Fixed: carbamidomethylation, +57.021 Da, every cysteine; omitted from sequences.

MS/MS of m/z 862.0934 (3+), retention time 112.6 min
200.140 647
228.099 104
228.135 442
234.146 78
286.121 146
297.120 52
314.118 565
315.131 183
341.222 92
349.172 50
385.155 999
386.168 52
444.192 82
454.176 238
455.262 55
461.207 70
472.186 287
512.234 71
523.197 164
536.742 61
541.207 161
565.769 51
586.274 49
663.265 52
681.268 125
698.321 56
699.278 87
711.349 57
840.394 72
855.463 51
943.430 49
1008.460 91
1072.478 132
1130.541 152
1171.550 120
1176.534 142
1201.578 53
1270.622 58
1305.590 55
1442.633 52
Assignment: DLGHFMELEVVLAPEQTVEDGQK
Match probability: 90%
PTMs: none; Calculated monoisotopic mass: 2583.2527 Da; Error: +2.2 ppm; Backbone bonds with an ion: 6 of 22; Residues the ladder does not order: D1-L8, P14-K23
Interpreted peaks:
y10	1130.541
b9	1072.478
b10	1171.550
b9++	536.742
b11	1270.622
y11	1201.578
y10++	565.769
b10++	586.274
b8	943.430

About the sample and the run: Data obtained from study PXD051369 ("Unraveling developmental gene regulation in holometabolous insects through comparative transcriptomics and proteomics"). Organism: Bombyx mori. Recorded for this sample: material: whole animal; time: egg, freshly laid (white); stage: egg. Proteins were cut into peptides with trypsin. Acquisition: HCD on Orbitrap Exploris 480.